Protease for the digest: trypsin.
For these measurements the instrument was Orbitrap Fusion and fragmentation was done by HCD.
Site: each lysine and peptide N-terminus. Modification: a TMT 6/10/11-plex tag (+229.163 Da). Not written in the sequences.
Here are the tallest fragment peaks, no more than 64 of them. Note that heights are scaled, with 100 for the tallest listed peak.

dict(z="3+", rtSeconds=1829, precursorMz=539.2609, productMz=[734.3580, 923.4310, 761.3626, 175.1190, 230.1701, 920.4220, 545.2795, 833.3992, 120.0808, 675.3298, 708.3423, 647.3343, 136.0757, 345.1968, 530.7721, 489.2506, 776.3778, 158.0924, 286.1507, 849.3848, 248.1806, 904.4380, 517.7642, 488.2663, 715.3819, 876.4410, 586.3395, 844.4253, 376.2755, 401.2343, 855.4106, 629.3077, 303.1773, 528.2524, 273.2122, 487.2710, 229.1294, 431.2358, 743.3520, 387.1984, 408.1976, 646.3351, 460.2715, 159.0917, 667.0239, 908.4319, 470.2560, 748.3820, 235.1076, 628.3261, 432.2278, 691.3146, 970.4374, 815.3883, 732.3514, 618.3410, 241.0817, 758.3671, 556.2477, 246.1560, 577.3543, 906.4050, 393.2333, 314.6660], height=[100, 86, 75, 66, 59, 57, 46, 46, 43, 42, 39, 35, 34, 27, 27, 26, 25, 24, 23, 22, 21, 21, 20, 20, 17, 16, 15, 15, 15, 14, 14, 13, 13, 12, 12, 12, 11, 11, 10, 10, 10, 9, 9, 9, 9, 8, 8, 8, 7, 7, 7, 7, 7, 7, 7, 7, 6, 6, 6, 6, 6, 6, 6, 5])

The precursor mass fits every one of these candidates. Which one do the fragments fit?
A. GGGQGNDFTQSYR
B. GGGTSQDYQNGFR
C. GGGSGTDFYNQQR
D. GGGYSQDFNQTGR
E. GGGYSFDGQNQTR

Choice C, GGGSGTDFYNQQR.

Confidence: 0.99
Fragment matches: immonium F = 120.0808; immonium Y = 136.0757; y1-NH3 = 158.0924; y1 = 175.1190; tag ion = 230.1701; y2-NH3 = 286.1507; y2 = 303.1773; b3 = 401.2343; y3 = 431.2358; a4 = 460.2715; b4-H2O = 470.2560; b4 = 488.2663; y4-NH3 = 528.2524; y9-NH3²⁺ = 556.2477; a6 = 618.3410; b6-H2O = 628.3261; b6 = 646.3351; y5-NH3 = 691.3146; y5 = 708.3423; b7-H2O = 743.3520; b7 = 761.3626; y6 = 855.4106; b8 = 908.4319; y7 = 970.4374